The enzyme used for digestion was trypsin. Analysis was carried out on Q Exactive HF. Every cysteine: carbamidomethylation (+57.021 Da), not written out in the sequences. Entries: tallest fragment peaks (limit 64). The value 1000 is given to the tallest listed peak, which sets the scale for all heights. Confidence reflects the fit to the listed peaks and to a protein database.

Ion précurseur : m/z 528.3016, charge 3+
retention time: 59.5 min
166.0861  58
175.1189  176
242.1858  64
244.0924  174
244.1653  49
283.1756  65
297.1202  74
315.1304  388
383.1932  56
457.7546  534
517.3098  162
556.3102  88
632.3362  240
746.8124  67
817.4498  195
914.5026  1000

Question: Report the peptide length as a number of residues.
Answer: 14 residues long.

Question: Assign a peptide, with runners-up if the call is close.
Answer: LKQDAIPGKDTQLR
ID confidence: 99%

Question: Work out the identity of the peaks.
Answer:
175.1189: y1
242.1858: b2
244.0924: internal-QD
283.1756: internal-PGK
315.1304: internal-QDA
457.7546: y8++
517.3098: y4
556.3102: b5
632.3362: y5
817.4498: y7
914.5026: y8

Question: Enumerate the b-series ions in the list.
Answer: b2 and b5.

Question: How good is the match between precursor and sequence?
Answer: Theory gives m/z 528.3019; the error is then -0.6 ppm.